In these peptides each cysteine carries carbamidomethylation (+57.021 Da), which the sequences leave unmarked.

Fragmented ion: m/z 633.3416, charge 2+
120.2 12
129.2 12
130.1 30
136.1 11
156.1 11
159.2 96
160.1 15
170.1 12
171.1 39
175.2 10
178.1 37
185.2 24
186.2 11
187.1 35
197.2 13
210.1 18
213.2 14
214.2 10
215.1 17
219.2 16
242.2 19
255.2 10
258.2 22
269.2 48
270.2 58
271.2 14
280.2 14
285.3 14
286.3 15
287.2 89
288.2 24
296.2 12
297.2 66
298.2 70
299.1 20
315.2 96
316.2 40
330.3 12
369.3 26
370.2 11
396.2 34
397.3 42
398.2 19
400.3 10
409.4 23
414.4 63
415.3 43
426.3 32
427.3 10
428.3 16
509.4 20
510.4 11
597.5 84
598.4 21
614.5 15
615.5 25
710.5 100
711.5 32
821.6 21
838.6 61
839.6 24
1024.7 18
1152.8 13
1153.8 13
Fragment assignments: y7 = 710.5, immonium W = 159.2, y6 = 597.5, y8 = 838.6, b2 = 171.1, y7 iso1 = 711.5, y4 = 426.3, y8 iso1 = 839.6, y4-NH3 = 409.4, y6 iso1 = 598.4, b3 = 242.2, y9 = 1024.7, b4 = 428.3, y11 = 1152.8, y2-NH3 = 255.2, a4 = 400.3, y1 = 175.2, y4 iso1 = 427.3
Ranking:
1. LGAWQLGNPGPR	near certain, 99%
Mods: none
Monoisotopic mass: 1264.6677 Da
Matched intensity: 33%
Bond coverage: 8 of 11
Precursor neutral mass: 1264.669 Da
Order not shown by the fragments: G7-N8, P9-P11

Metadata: The proteins had been digested by trypsin. The spectra were recorded with HCD fragmentation. Fragment masses are of low resolution, good to about 0.5 m/z.